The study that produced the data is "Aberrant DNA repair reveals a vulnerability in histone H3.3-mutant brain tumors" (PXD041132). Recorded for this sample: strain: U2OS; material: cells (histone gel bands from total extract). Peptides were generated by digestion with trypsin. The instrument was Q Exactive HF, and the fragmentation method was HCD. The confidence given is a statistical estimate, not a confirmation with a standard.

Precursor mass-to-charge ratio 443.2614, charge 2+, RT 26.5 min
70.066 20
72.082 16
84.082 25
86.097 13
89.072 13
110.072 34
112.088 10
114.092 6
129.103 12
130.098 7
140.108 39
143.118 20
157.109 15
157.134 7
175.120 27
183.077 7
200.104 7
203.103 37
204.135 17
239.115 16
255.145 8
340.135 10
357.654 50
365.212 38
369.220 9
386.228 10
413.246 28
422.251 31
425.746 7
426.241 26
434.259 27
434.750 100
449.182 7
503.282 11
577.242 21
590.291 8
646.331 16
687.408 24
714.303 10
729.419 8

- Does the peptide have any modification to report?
  No, nothing to report.

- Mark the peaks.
  m/z 175.12: y1
m/z 369.22: y3
m/z 426.24: y4
m/z 157.11: y1-H2O
m/z 255.15: y2-NH3
m/z 434.26: prec-H2O^2
m/z 434.75: prec-NH3^2
m/z 70.07: immonium P
m/z 112.09: immonium R-NH3

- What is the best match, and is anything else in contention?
  1) FRRGPPR (confidence 0.90)

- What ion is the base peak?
  The identity of the m/z 434.750 peak is prec-NH3^2: the whole peptide after loss of ammonia.

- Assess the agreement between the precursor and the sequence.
  Using the theoretical m/z of 443.2619, one obtains an error of -1.2 ppm.

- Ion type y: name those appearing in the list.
  y1, y3 and y4.